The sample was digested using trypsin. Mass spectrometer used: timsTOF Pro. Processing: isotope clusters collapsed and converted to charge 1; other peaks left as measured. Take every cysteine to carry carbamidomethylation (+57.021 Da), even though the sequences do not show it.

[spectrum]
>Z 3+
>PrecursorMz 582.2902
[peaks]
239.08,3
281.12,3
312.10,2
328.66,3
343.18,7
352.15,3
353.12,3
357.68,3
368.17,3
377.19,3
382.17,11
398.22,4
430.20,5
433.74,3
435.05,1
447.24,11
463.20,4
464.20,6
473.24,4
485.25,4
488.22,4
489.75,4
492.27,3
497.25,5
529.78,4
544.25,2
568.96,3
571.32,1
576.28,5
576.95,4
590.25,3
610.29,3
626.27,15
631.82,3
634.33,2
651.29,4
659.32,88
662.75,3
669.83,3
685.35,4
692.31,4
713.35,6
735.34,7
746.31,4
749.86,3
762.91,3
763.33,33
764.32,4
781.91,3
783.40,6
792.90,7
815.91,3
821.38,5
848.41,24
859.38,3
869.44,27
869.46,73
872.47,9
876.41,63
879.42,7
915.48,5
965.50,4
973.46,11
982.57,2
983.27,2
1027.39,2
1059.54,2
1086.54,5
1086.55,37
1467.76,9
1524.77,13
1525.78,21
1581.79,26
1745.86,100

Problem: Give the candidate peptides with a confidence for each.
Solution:
1. YGGPNHHLPLPDNWK | high

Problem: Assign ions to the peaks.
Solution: b7^2 (382.17), y3 (447.24), y4-H2O (544.25), b6 (626.27), y5 (659.32), a7 (735.34), b7-NH3 (746.31), b7 (763.33), a8 (848.41), b8-NH3 (859.38), y7 (869.46), b8 (876.41), b9 (973.46), b10 (1086.55), y12 (1467.76), y13 (1524.77), y13 iso1 (1525.78), y14 (1581.79)

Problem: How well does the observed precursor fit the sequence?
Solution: The error is +0.4 ppm, given a calculated m/z of 582.2900.

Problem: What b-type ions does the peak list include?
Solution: b6, b7, b8, b9 and b10.

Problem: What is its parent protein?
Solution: Carboxypeptidase N catalytic chain (CPN1, P15169), residues 176 to 190.